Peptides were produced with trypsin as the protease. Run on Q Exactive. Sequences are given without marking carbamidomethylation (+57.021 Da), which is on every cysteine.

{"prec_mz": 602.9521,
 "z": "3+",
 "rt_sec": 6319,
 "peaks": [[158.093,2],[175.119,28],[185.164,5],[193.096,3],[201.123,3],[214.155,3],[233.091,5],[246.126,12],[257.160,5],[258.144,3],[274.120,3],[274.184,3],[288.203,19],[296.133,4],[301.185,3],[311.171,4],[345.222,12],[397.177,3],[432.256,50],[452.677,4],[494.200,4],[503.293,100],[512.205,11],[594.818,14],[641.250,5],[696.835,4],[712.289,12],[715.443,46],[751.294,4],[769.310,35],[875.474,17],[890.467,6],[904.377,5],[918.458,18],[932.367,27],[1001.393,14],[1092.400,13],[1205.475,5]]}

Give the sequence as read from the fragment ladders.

The precursor is at m/z 602.9521, its charge is 3+, and its neutral mass is 1805.834 Da.

Start at 19.018 (water plus a proton) and follow the y series from the C-terminus:
y1 175.119: +156.101 = R
y2 274.184: +99.065 = V
y3 345.222: +71.038 = A
y4 432.256: +87.034 = S
y5 503.293: +71.037 = A
y7 715.443: +212.150 = possibly L/I + V
y8 875.474: +160.031 = C(+57.02)
Last y -> MH+ (whole peptide): 931.37 = a gap that this step does not resolve

The b ions, taken from the N-terminus, build up from a proton (1.007):
b 296.133: +295.126 = a gap that this step does not resolve
b 397.177: +101.044 = T
b 512.205: +115.028 = D
b 641.250: +129.045 = E
b 712.289: +71.039 = A
b 769.310: +57.021 = G
b 932.367: +163.057 = Y
b 1092.400: +160.033 = C(+57.02)
b 1205.475: +113.075 = L/I

b 1205.475 plus y 503.293 differs from the neutral mass plus two protons by 99.08 = V

Partial sequence: [295.126 Da]TDEAGYCLVASAVR. L is written for L/I.

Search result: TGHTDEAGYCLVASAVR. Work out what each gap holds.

The gap of 295.126 is TGH, calculated 295.128.
Calculated mass 1805.837 Da; observed 1805.834 Da.

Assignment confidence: confident
Labelled peaks: 175.12 is y1 | 274.18 is y2 | 345.22 is y3 | 432.26 is y4 | 503.29 is y5 | 715.44 is y7 | 875.47 is y8 | 296.13 is b3 | 397.18 is b4 | 512.21 is b5 | 641.25 is b6 | 712.29 is b7 | 769.31 is b8 | 932.37 is b9 | 1092.40 is b10 | 1205.48 is b11 | 158.09 is y1-NH3 | 257.16 is y2-NH3 | 696.84 is y13-H2O^2 | 494.20 is b5-H2O | 751.29 is b8-H2O | 904.38 is a9 | 246.13 is internal CL-CO | 258.14 is internal VAS | 274.12 is internal CL